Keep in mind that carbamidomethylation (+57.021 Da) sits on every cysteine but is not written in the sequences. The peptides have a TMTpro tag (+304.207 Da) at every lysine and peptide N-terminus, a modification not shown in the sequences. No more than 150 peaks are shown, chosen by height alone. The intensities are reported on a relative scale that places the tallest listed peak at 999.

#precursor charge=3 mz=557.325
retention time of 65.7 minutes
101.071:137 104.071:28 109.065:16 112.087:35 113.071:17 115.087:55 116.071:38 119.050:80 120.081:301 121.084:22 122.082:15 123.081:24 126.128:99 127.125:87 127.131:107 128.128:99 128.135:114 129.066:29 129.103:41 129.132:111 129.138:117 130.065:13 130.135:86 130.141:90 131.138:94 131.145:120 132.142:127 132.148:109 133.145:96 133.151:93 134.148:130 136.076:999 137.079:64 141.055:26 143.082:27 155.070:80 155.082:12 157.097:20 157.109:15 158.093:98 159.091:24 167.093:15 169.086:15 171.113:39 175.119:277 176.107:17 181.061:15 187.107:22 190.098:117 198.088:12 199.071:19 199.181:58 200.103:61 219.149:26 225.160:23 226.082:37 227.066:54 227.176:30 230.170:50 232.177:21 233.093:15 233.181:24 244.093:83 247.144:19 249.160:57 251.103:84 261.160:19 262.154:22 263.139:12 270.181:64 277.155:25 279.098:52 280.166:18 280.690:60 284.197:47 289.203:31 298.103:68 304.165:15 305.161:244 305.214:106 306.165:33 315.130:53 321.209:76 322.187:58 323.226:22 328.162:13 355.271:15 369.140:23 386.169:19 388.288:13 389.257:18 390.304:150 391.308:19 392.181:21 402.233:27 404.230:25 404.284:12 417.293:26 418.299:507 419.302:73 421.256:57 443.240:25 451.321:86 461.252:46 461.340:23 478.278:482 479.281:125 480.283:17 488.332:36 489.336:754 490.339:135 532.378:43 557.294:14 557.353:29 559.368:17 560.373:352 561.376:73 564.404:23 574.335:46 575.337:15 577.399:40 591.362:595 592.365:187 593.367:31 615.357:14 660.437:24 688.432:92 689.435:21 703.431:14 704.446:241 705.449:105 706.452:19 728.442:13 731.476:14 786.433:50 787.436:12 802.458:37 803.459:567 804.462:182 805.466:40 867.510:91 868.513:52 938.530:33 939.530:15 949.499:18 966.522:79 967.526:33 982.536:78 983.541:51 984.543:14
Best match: IAAQDYIIGVFR
Probability correct: 0.99
Alternatives: n/a
Chemical formula: C72[13C]7H125N17[15N]2O20
Calculated mass: 1668.9524 Da
Bonds covered: 11 of 11
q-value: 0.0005
Source protein: Twinkle mtDNA helicase (TWNK, Q96RR1)
Observed mass: 1668.953 Da
Residues the ladder does not order: none
Ion assignments: imm Y = 136.076, b2 = 489.336, y5 = 591.362, b5 = 803.459, b1 = 418.299, y4 = 478.278, b3 = 560.373, imm F = 120.081, y1 = 175.119, y2-NH3 = 305.161, y6 = 704.446, y5 isotope = 592.365, b5 isotope = 804.462, a1 = 390.304, imm Q = 101.071, b2 isotope = 490.339, reporter ion = 134.148, reporter ion = 132.142, y4 isotope = 479.281, reporter ion = 131.145, reporter ion = 129.138, reporter ion = 128.135, reporter ion = 129.132, reporter ion = 132.148, reporter ion = 127.131, cleaved tag = 305.214, y6 isotope = 705.449, reporter ion = 128.128, reporter ion = 126.128, y1-NH3 = 158.093, reporter ion = 133.145, reporter ion = 131.138, reporter ion = 133.151, b4 = 688.432, y7 = 867.510, reporter ion = 130.141, reporter ion = 127.125, reporter ion = 130.135, int(DY-CO) = 251.103, int(QD) = 244.093, b6 = 966.522, y8 = 982.536, b1 isotope = 419.302, b3 isotope = 561.376, imm Y isotope = 137.079, int(IGV) = 270.181, int(AQ) = 200.103, int(II-CO) = 199.181, y2 = 322.187, int(YI-CO) = 249.160, y3 = 421.256, int(AA-CO) = 115.087, int(AQD) = 315.130, y7 isotope = 868.513, int(DY) = 279.098, y8 isotope = 983.541, b5-NH3 = 786.433, int(IIG) = 284.197, y5-NH3 = 574.335, y4-NH3 = 461.252, a3 = 532.378, int(GV-CO) = 129.103, b5 2nd isotope = 805.466, int(IG) = 171.113, imm R-NH3 = 112.087, y2-NH3 isotope = 306.165, a6 = 938.530, b6 isotope = 967.526, y5 2nd isotope = 593.367, int(II) = 227.176, int(AA) = 143.082, int(VF-CO) = 219.149, int(YI) = 277.155, y3-NH3 = 404.230, a4 = 660.437, a2 = 461.340, imm F isotope = 121.084, int(DYI) = 392.181, b4 isotope = 689.435, int(GV) = 157.097, y6 2nd isotope = 706.452, int(VF) = 247.144, int(AAQD) = 386.169, a1 isotope = 391.308, b6-NH3 = 949.499, y4 2nd isotope = 480.283, y5-NH3 isotope = 575.337, int(GVF) = 304.165, a6 isotope = 939.530, y1-H2O = 157.109, y8 2nd isotope = 984.543, b5-NH3 isotope = 787.436

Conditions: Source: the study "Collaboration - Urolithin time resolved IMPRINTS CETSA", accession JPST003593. The sample originates from Homo sapiens. Recorded for this sample: strain: HEK293; material: cells; fraction: 18. Digested with trypsin. The fragmentation method was HCD, and the measurements were made on Q Exactive.